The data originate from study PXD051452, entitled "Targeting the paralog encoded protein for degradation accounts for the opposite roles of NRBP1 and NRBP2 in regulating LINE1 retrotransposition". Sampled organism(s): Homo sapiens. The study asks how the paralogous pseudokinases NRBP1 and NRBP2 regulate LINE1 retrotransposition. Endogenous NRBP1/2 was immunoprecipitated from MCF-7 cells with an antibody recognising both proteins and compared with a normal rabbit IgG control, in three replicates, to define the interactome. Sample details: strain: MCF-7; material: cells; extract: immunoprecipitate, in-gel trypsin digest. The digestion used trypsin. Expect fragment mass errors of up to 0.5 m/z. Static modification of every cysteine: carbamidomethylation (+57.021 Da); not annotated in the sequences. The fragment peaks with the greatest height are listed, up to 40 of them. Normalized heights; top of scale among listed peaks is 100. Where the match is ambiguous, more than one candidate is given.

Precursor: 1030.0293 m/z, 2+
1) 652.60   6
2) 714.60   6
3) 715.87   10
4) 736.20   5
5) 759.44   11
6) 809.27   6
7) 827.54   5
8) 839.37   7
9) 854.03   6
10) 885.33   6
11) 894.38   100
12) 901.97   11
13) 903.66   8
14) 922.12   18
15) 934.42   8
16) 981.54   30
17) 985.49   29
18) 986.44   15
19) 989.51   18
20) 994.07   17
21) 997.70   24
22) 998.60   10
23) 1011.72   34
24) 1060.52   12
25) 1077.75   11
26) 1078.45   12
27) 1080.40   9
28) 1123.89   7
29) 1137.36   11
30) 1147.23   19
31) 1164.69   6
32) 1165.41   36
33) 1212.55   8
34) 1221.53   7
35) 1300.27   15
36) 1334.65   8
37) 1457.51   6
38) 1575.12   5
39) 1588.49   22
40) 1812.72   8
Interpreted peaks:
894.38 → y8
981.54 → y9 +S
1080.40 → y10 +V
1137.36 → y11 +G
1300.27 → y12 +Y
759.44 → b7
922.12 → b8 +Y
1078.45 → b10 +GV
1165.41 → b11 +S
1588.49 → b15
1060.52 → b10-18
1147.23 → b11-18
1457.51 → b14-17
Possible peptides:
#1 (ac)-AQIAGYLYGVSPPDNPQVK (prob. 35%)
Observed mass: 2058.044 Da